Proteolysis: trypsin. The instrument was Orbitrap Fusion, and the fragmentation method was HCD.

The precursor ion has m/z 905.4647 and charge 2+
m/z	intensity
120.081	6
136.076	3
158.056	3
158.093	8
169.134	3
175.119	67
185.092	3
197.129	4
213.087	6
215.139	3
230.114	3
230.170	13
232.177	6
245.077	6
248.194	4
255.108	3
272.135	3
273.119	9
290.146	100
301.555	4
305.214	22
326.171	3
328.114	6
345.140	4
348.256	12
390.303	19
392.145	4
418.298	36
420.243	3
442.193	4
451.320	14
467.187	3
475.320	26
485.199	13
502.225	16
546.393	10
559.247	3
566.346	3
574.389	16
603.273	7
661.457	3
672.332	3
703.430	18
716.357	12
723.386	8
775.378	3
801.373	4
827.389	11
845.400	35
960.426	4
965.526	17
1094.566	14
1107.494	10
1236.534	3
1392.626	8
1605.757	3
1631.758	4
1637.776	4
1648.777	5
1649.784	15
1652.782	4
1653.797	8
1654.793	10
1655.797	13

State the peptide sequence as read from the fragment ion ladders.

Given a precursor m/z of 905.4647 and a charge of 2+, the neutral mass equals 1808.915 Da.

y series, C-terminal end first, starting from the mass of water plus a proton (19.018):
y1 175.119: +156.101 = R
y2 290.146: +115.027 = D
y4 502.225: +212.079 = tentatively D + P, order unknown
y5 603.273: +101.048 = T
y6 716.357: +113.084 = L/I
y7 845.400: +129.043 = E
y8 960.426: +115.026 = D
y9 1107.494: +147.068 = F
y10 1236.534: +129.040 = E
y(n) 1392.626: +156.092 = tentatively R, or G + V, order unknown
What is left from the last y ion to MH+: 417.30 = L/I with the terminal +304.21

b ions, from the N-terminus, starting at a proton (1.007):
b1 418.298: +417.291 = L/I with the terminal +304.21
b2 475.320: +57.022 = G
b3 574.389: +99.069 = V
b4 703.430: +129.041 = E
b6 965.526: +262.096 = tentatively D + F, or M + M, order unknown
b7 1094.566: +129.040 = E

That gives [+304.2071]-LGVEFDELT[212.079 Da]DR; these steps do not settle the rest. I and L are not distinguished.

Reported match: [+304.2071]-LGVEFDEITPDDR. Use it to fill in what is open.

212.079 Da is PD, whose residues add up to 212.080.
The whole peptide comes to 1808.912 Da, against 1808.915 measured.

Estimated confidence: very strong
Interpreted peaks: 175.119: y(1) | 290.146: y(2) | 502.225: y(4) | 603.273: y(5) | 716.357: y(6) | 845.400: y(7) | 960.426: y(8) | 1107.494: y(9) | 1236.534: y(10) | 1392.626: y(12) | 418.298: b(1) | 475.320: b(2) | 574.389: b(3) | 703.430: b(4) | 965.526: b(6) | 1094.566: b(7) | 158.093: y(1)-NH3 | 272.135: y(2)-H2O | 273.119: y(2)-NH3 | 485.199: y(4)-NH3 | 827.389: y(7)-H2O | 390.303: a(1) | 546.393: a(3) | 185.092: int PD-CO | 197.129: int IT-H2O | 213.087: int PD | 215.139: int IT | 245.077: int DE | 328.114: int PDD | 392.145: int EFD | 120.081: F immonium | 305.214: intact tag